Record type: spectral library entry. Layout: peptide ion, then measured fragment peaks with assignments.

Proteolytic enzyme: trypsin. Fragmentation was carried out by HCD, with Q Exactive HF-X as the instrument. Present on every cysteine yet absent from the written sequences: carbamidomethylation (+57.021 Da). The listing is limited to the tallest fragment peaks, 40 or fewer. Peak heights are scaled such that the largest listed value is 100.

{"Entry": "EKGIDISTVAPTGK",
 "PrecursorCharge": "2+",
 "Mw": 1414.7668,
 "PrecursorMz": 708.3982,
 "peaks": [[129.104,45,"y1-H2O"],[159.079,7],[204.137,14,"y2"],[222.127,8],[240.137,60,"b2-H2O"],[258.148,11,"b2"],[297.159,9,"b3-H2O"],[299.138,10],[305.186,6,"y3"],[315.170,11,"b3"],[317.150,10],[360.228,6],[382.250,9],[384.229,14,"y4-H2O"],[400.259,8,"a4"],[402.240,70,"y4"],[410.245,9,"b4-H2O"],[412.226,13],[428.256,7,"b4"],[473.278,30,"y5"],[510.272,7],[525.274,14,"b5-H2O"],[541.266,7],[543.284,9,"b5"],[572.347,6,"y6"],[638.362,10,"b6-H2O"],[643.879,14,"y13(2+)"],[656.380,100],[673.398,10,"y7"],[699.395,40,"precursor-H2O(2+)"],[741.386,8],[755.453,15],[760.429,37,"y8"],[856.499,28],[873.513,18,"y9"],[985.542,27],[988.544,37,"y10"],[1014.561,8,"b10"],[1098.624,11],[1158.651,36,"y12"]]}
Conf.: 99%

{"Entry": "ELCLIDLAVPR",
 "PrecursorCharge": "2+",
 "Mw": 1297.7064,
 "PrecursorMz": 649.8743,
 "peaks": [[110.073,20],[120.083,100],[133.045,29,"imm(C(cam))"],[136.077,16],[173.131,18],[175.121,17,"y1"],[191.120,28],[197.131,13,"int VP"],[201.126,10],[215.142,33,"a2"],[219.116,13],[233.131,64],[235.123,23],[243.137,9,"b2"],[246.130,16,"int LC-CO"],[261.127,32],[272.175,40,"y2"],[274.125,14,"int LC"],[291.174,18],[371.245,18,"y3"],[385.158,51,"b3-H2O"],[403.169,23,"b3"],[427.244,9],[429.252,9],[442.283,18,"y4"],[498.244,12,"b4-H2O"],[538.355,10],[555.369,30,"y5"],[632.310,19],[670.396,66,"y6"],[680.836,38],[752.404,26],[783.482,56,"y7"],[866.462,15],[880.548,10],[896.569,31,"y8"],[951.587,18],[997.505,21],[1056.598,20,"y9"],[1126.551,20]]}
Conf.: 90%

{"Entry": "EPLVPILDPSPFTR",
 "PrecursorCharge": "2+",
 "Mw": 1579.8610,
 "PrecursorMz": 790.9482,
 "peaks": [[126.955,4],[175.121,3,"y1"],[183.152,17,"int PL-CO"],[185.167,19],[199.110,4,"a2"],[209.095,3,"b2-H2O"],[211.147,16,"int PL"],[217.140,7],[227.106,2,"b2"],[245.080,5],[245.134,4],[294.185,27],[300.921,2],[310.217,4,"int PLV"],[322.180,9,"b3-H2O"],[324.233,3,"int PIL"],[328.172,3],[340.191,17,"b3"],[346.183,3],[393.254,26],[411.265,7,"a4"],[421.250,9,"b4-H2O"],[439.260,23,"b4"],[506.795,2],[520.294,2,"y4"],[571.822,15,"y10(2+)"],[704.381,65,"y6"],[819.409,7,"y7"],[837.457,5],[932.498,11,"y8"],[1012.580,7],[1045.584,3,"y9"],[1050.568,3],[1125.636,2],[1137.604,8],[1142.634,100,"y10"],[1222.717,3],[1241.707,3,"y11"],[1337.722,4],[1354.781,2,"y12"]]}
Conf.: 99%